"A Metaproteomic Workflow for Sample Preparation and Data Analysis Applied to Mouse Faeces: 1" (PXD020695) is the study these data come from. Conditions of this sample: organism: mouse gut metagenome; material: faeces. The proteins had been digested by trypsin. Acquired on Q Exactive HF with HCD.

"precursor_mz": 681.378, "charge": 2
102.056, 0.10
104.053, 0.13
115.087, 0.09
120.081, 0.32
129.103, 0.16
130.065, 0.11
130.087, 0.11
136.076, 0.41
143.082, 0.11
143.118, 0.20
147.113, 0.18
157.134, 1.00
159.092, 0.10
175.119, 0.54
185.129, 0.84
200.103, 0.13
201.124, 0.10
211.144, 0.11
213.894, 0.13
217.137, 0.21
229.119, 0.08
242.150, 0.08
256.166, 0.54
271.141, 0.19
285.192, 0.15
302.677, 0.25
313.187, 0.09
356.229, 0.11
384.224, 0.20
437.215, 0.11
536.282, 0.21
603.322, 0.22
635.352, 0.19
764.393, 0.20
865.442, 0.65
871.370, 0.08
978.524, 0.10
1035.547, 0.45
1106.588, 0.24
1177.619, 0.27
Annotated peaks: 175.119 y1+; 437.215 y3+; 536.282 y4+; 635.352 y5+; 764.393 y6+; 865.442 y7+; 978.524 y8+; 1035.547 y9+; 1106.588 y10+; 1177.619 y11+; 185.129 b2+; 256.166 b3+; 384.224 b5+; 157.134 a2+; 356.229 a5+; 115.087 AA-CO internal; 143.082 AA internal; 200.103 AAG internal; 201.124 EV-CO internal; 229.119 EV internal; 242.150 AGI internal; 313.187 IAAG internal; 102.056 Imm-E; 120.081 Imm-F
Rank 1: AIAAGITEVVFDR (secure)
Modifications: none
Theoretical neutral mass: 1360.7351 Da
Intensity explained: 71%
Backbone bonds with an ion: 10 of 12
Neutral mass: 1360.741 Da